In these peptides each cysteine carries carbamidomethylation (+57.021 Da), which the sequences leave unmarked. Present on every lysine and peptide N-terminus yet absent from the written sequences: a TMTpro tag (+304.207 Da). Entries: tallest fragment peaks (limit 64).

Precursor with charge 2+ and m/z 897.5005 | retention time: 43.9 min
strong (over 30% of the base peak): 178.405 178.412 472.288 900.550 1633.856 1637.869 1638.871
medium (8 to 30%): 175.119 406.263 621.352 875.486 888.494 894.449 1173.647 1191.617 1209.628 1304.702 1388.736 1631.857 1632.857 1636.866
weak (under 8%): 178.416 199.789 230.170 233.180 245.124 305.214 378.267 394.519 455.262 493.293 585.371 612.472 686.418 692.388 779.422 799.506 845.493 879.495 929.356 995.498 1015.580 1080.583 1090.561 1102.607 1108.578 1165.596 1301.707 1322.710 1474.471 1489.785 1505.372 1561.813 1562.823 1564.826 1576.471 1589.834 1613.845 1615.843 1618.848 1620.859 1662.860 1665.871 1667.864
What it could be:
* TSQASDTLTIPLSR, 99%
Modifications: only the fixed ones; Calculated mass: 1792.9855 Da; Mass error: +0.5 ppm; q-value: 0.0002; Observed mass: 1792.986 Da; Residues whose order the peaks leave open: P11-S13
Fragment assignments: 175.119 is y1; 472.288 is y4; 585.371 is y5; 686.418 is y6; 799.506 is y7; 900.550 is y8; 1015.580 is y9; 1102.607 is y10; 1173.647 is y11; 1301.707 is y12; 1388.736 is y13; 406.263 is b1; 493.293 is b2; 621.352 is b3; 692.388 is b4; 779.422 is b5; 894.449 is b6; 995.498 is b7; 1108.578 is b8; 1209.628 is b9; 1322.710 is b10; 245.124 is y2-NH3; 455.262 is y4-NH3; 1090.561 is b8-H2O; 1191.617 is b9-H2O; 1304.702 is b10-H2O; 378.267 is a1; 1080.583 is a8; 888.494 is p-H2O^2; 305.214 is whole tag

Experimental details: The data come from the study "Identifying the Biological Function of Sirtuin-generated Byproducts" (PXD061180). Sample organism: Homo sapiens. Sample conditions: strain: HCT116; material: cell lysate; extract: soluble fraction after 48-58 °C heat gradient; multiplexed treatments: water control, O-acetyl-ADP-ribose, ADP-ribose, nicotinamide, NAD, AMP (1 mM each). Proteolysis was carried out with trypsin. The fragmentation method was HCD, and the measurements were made on Orbitrap Fusion Lumos.